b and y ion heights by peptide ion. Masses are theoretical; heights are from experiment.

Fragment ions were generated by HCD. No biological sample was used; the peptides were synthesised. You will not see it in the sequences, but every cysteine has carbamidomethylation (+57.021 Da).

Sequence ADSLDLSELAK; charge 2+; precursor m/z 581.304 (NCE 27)
147.113[12] (y1)
187.071[25] (b2)
218.150[9] (y2)
274.103[27] (b3)
331.234[8] (y3)
387.187[3] (b4)
460.277[4] (y4)
488.271[5] (y9 2+)
502.214[4] (b5)
547.309[27] (y5)
660.393[30] (y6)
775.420[100] (y7)
888.504[21] (y8)
975.536[32] (y9)
1090.563[5] (y10)

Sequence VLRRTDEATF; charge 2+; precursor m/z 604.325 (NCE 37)
166.086[23] (y1)
213.160[3] (b2)
267.134[19] (y2)
313.708[3] (b5 2+)
369.261[2] (b3)
371.222[100] (b6 2+)
435.743[27] (b7 2+)
471.262[9] (b8 2+)
498.249[2] (y8 2+)
521.786[11] (b9 2+)
525.362[1] (b4)
554.791[2] (y9 2+)
741.437[2] (b6)
839.389[3] (y7)

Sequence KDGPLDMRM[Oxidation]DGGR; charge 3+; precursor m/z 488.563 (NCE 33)
175.119[16] (y1)
232.140[2] (y2)
244.129[11] (b2)
289.162[51] (y3)
301.151[3] (b3)
313.661[1] (b6 2+)
379.181[4] (b7 2+)
404.189[5] (y4)
419.687[100] (y7 2+)
457.232[1] (b8 2+)
477.200[7] (y8 2+)
511.287[2] (b5)
533.742[3] (y9 2+)
551.224[3] (y5)
582.268[9] (y10 2+)
588.263[2] (b10 2+)
610.779[80] (y11 2+)
616.774[1] (b11 2+)
626.314[35] (b6)
645.284[2] (b12 2+)
668.293[62] (y12 2+)
757.355[4] (b7)

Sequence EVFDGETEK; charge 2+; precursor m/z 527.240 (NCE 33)
147.113[28] (y1)
229.118[23] (b2)
276.155[9] (y2)
377.203[27] (y3)
413.185[25] (y7 2+)
506.246[10] (y4)
563.267[85] (y5)
678.294[91] (y6)
825.362[100] (y7)

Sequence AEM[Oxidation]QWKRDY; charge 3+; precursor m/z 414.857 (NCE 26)
182.081[3] (y1)
201.087[13] (b2)
291.156[1] (y4 2+)
297.108[1] (y2)
348.122[1] (b3)
384.195[3] (y5 2+)
448.225[4] (y6 2+)
453.209[8] (y3)
473.732[1] (b7 2+)
521.742[100] (y7 2+)
531.245[2] (b8 2+)
581.304[7] (y4)
586.264[92] (y8 2+)
767.383[7] (y5)
895.442[3] (y6)

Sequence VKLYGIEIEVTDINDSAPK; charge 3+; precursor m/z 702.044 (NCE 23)
147.113[2] (y1)
228.171[7] (b2)
244.166[30] (y2)
315.203[7] (y3)
316.156[3] (y6 2+)
341.255[2] (b3)
372.698[5] (y7 2+)
402.235[12] (y4)
402.237[12] (b7 2+)
430.211[4] (y8 2+)
458.779[5] (b8 2+)
480.735[33] (y9 2+)
504.318[6] (b4)
517.262[10] (y5)
523.300[35] (b9 2+)
530.269[19] (y10 2+)
561.340[2] (b5)
572.834[17] (b10 2+)
594.791[5] (y11 2+)
623.358[19] (b11 2+)
631.305[61] (y6)
651.333[4] (y12 2+)
674.424[22] (b6)
680.872[28] (b12 2+)
715.854[3] (y13 2+)
737.414[4] (b13 2+)
744.389[39] (y7)
772.396[1] (y14 2+)
794.435[2] (b14 2+)
800.907[1] (y15 2+)
803.466[28] (b7)
851.949[2] (b15 2+)
859.416[66] (y8)
895.465[4] (b16 2+)
916.550[16] (b8)
930.983[5] (b17 2+)
938.981[2] (y17 2+)
960.463[100] (y9)
979.509[1] (b18 2+)
1003.028[1] (y18 2+)
1045.593[48] (b9)
1059.532[27] (y10)
1144.661[20] (b10)
1188.574[10] (y11)
1245.709[3] (b11)
1301.658[2] (y12)
1360.736[8] (b12)
1430.701[1] (y13)

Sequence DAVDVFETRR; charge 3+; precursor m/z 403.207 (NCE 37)
166.114[1] (y2 2+)
175.119[71] (y1)
187.071[35] (b2)
216.638[21] (y3 2+)
281.159[5] (y4 2+)
286.140[4] (b3)
331.220[2] (y2)
354.693[35] (y5 2+)
401.167[1] (b4)
404.227[100] (y6 2+)
432.268[9] (y3)
461.741[66] (y7 2+)
511.275[28] (y8 2+)
546.793[3] (y9 2+)
561.310[11] (y4)
708.379[14] (y5)
807.447[3] (y6)
922.474[2] (y7)

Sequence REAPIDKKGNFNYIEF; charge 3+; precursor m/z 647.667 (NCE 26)
166.086[49] (y1)
227.624[5] (b4 2+)
284.166[2] (b5 2+)
286.151[2] (b2)
295.129[24] (y2)
341.680[2] (b6 2+)
357.188[13] (b3)
405.727[1] (b7 2+)
408.213[5] (y3)
454.241[4] (b4)
469.775[4] (b8 2+)
498.285[1] (b9 2+)
566.277[1] (y9 2+)
567.325[8] (b5)
571.276[1] (y4)
628.841[7] (b11 2+)
630.325[5] (y10 2+)
682.352[18] (b6)
685.862[18] (b12 2+)
687.838[1] (y11 2+)
767.394[64] (b13 2+)
792.906[1] (y13 2+)
810.447[8] (b7)
823.936[100] (b14 2+)
888.457[48] (b15 2+)
938.542[1] (b8)
1256.675[1] (b11)

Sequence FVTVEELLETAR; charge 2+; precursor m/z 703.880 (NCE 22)
175.119[9] (y1)
246.156[14] (y2)
247.144[91] (b2)
347.204[33] (y3)
348.192[48] (b3)
447.260[15] (b4)
476.246[68] (y4)
480.753[4] (y8 2+)
530.288[4] (y9 2+)
576.303[15] (b5)
580.812[44] (y10 2+)
589.330[54] (y5)
630.346[4] (y11 2+)
702.414[34] (y6)
705.345[13] (b6)
818.429[15] (b7)
831.457[44] (y7)
931.513[12] (b8)
960.500[88] (y8)
1059.568[34] (y9)
1060.556[20] (b9)
1160.616[100] (y10)
1161.604[55] (b10)
1232.641[1] (b11)
1259.684[2] (y11)

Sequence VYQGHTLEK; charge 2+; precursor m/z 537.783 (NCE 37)
147.113[93] (y1)
263.139[38] (b2)
276.155[53] (y2)
488.248[37] (y8 2+)
490.287[59] (y4)
684.367[100] (y6)
975.489[38] (y8)

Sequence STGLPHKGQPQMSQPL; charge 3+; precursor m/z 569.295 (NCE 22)
189.087[2] (b2)
229.155[74] (y2)
246.108[1] (b3)
359.193[3] (b4)
566.299[1] (b11 2+)
631.819[5] (b12 2+)
674.346[2] (y12 2+)
675.335[7] (b13 2+)
739.364[100] (b14 2+)
759.398[3] (y14 2+)
787.891[1] (b15 2+)
800.397[1] (y7)
906.479[2] (b9)

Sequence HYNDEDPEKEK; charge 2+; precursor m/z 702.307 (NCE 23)
301.130[50] (b2)
530.199[20] (b4)
629.255[24] (b10 2+)
630.346[90] (y5)
633.778[31] (y10 2+)
659.242[11] (b5)
774.269[100] (b6)
874.415[14] (y7)
1000.364[14] (b8)
1103.485[42] (y9)
1128.459[12] (b9)
1266.548[12] (y10)

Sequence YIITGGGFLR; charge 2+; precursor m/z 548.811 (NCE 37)
175.119[22] (y1)
277.155[38] (b2)
288.203[2] (y2)
354.195[1] (y7 2+)
390.239[1] (b3)
435.271[1] (y3)
491.286[1] (b4)
492.293[3] (y4)
549.314[13] (y5)
606.336[54] (y6)
707.383[96] (y7)
820.468[100] (y8)
933.552[5] (y9)

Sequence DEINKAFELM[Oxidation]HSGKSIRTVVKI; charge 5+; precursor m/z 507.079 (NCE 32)
132.102[70] (y1)
245.077[100] (b2)
260.197[26] (y2)
491.285[15] (y13 3+)
528.980[37] (y14 3+)
571.994[25] (y15 3+)
594.377[24] (y11 2+)
621.017[33] (y16 3+)
644.696[54] (y17 3+)
662.907[30] (y12 2+)
671.336[14] (b6)
687.394[21] (y18 3+)
725.409[26] (y19 3+)
736.424[12] (y13 2+)
857.488[11] (y15 2+)